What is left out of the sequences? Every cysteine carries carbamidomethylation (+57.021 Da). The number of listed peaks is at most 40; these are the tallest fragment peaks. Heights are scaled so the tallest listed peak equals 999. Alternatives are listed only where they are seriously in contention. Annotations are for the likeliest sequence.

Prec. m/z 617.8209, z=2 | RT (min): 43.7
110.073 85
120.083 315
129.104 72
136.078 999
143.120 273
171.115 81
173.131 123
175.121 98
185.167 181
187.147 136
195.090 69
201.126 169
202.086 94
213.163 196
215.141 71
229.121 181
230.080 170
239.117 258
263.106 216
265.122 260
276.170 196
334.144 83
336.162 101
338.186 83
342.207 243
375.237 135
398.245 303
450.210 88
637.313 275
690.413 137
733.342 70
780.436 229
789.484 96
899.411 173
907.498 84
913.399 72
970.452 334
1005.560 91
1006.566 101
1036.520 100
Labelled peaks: 690.413 is y6 | 789.484 is y7 | 1005.560 is y9 | 230.080 is b2 | 202.086 is a2 | 1006.566 is y9 iso1
Top hit: NDSEVTLTDLK
Est. probability: 90%
Modified residues: none
Calculated monoisotopic mass: 1233.6089 Da
Precursor error: +14.9 ppm
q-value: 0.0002
Source protein: Amino acid ABC transporter substrate-binding protein (RAK27_16340, A0AAW9JXA4)
Location: 167-177
Residues whose order the peaks leave open: N1-D2, S3-E4, T6-K11

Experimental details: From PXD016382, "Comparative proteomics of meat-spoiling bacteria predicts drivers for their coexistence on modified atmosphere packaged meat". Experimental condition: material: bacterial cells; medium: meat simulation medium; time: exponential growth phase. Digestion enzyme: trypsin. Fragmentation was carried out by HCD, with Q Exactive HF-X as the instrument.